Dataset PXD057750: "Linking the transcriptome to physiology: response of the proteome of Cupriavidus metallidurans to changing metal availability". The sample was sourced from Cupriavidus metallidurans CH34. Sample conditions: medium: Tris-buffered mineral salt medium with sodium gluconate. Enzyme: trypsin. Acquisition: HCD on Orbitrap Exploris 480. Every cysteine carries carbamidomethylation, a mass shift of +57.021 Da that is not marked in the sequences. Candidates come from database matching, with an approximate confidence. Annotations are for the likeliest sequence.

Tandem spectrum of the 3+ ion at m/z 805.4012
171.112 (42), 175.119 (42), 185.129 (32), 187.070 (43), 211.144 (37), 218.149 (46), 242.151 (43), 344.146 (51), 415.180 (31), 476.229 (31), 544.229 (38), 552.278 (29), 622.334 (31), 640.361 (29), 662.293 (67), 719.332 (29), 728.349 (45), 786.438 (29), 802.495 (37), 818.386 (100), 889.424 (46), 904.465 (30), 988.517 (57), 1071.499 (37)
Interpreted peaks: 218.15 y2 +AK | 476.23 y4 +EE | 662.29 y6 +GE | 818.39 y8 +GV | 889.42 y9 +A | 344.15 b3 +DDL | 415.18 b4 +A | 544.23 b5 +E | 728.35 b7 +LA | 1071.50 b10 +VDE | 171.11 internal AV | 185.13 internal LA | 187.07 internal GE | 242.15 internal LAG
Peptide call: DDLAELAVDELVELAGVGEEEAK
Estimated probability: 90%
Modifications: none
Molecular formula: C103H168N24O42
Precursor mass error: +2.9 ppm
Share of listed intensity explained: 65%
Backbone bonds with an ion: 10 of 22
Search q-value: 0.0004
Taxon: Cupriavidus metallidurans
Neutral mass: 2413.182 Da
Residues whose order the peaks leave open: D1-L3, L6-A7, V8-E10, L11-L14, G16-V17, G18-E19, A22-K23